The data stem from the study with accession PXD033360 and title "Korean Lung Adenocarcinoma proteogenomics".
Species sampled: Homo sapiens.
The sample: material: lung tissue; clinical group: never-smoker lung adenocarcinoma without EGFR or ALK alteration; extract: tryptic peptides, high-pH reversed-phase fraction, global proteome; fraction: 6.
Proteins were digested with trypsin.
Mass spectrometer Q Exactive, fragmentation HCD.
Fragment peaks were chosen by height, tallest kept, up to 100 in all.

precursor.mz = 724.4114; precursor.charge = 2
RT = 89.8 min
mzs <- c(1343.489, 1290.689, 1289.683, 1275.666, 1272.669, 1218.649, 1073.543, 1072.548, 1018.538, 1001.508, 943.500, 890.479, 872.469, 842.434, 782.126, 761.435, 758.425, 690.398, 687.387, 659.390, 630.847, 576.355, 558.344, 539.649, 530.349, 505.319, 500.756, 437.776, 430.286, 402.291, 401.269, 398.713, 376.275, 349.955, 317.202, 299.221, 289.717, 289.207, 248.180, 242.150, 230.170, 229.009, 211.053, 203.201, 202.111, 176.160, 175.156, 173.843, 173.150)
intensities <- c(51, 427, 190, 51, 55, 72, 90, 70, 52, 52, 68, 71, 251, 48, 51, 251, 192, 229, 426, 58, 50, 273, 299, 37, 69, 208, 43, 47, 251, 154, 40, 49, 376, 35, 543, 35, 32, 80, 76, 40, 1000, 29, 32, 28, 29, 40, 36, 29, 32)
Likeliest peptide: [+229.1629]-SLQEANAEK[+229.1629]
Est. probability: 0.99
Other candidates: none found
Mods: a TMT 6/10/11-plex tag on the N-terminus and a TMT 6/10/11-plex tag on K9
Calculated monoisotopic mass: 1446.8084 Da
Precursor error: -0.1 ppm
Share of listed intensity explained: 76%
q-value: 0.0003
Source protein: Desmoglein-2 (DSG2, Q14126)
Protein's organism: Homo sapiens
What each peak is: y1 376.275 | y2 505.319 | y3 576.355 | y4 690.398 | y5 761.435 | y6 890.479 | y7 1018.538 | b1 317.202 | b2 430.286 | b3 558.344 | b4 687.387 | b5 758.425 | b6 872.469 | b7 943.500 | b8 1072.548 | y7-NH3 1001.508 | a1 289.207 | a2 402.291 | a3 530.349 | a4 659.390 | internal LQ 242.150 | cleaved tag 230.170 | b8 13C 1073.543